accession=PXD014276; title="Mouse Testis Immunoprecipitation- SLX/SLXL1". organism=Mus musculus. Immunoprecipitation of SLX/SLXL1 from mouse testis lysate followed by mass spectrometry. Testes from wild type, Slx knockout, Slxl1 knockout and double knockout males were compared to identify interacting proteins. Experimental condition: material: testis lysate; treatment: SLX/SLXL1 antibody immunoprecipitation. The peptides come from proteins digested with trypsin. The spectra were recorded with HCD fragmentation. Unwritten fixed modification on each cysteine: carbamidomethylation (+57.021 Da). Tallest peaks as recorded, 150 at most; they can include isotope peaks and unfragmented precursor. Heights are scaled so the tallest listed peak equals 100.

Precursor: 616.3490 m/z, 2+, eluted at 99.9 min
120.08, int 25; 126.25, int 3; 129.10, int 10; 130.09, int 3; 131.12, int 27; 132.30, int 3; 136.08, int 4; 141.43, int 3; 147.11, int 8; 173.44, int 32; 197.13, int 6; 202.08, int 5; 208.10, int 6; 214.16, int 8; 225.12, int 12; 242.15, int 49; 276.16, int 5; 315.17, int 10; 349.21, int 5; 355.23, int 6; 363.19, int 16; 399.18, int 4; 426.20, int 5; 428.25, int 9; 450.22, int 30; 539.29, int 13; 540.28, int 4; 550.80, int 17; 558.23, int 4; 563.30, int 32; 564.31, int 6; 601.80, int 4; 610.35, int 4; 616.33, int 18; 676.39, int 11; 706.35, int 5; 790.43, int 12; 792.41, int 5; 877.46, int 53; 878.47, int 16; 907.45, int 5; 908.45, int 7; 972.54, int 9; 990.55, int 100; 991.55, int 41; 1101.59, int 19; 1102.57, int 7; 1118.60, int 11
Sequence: IQLSNILSSEK - 0.99
Calculated mass: 1230.6820 Da; Explained intensity: 73%; Cleavages seen: 10 of 10; From protein: Centrosomal protein of 120 kDa (Cep120, Q7TSG1); Location: 554-564; Order not shown by the fragments: none
Assignments: 129.10 is y(1)-H2O, 130.09 is y(1)-NH3, 147.11 is y(1), 202.08 is internal SN, 214.16 is a(2), 225.12 is b(2)-NH3, 242.15 is b(2), 276.16 is y(2), 315.17 is internal LSN, 355.23 is b(3), 363.19 is y(3), 428.25 is internal LSNI, 450.22 is y(4), 539.29 is b(5)-NH3, 550.80 is y(10)-H2O(2+), 563.30 is y(5), 564.31 is y(5)+i, 676.39 is y(6), 790.43 is y(7), 877.46 is y(8), 878.47 is y(8)+i, 972.54 is y(9)-H2O, 990.55 is y(9), 991.55 is y(9)+i, 1101.59 is y(10)-NH3, 1118.60 is y(10)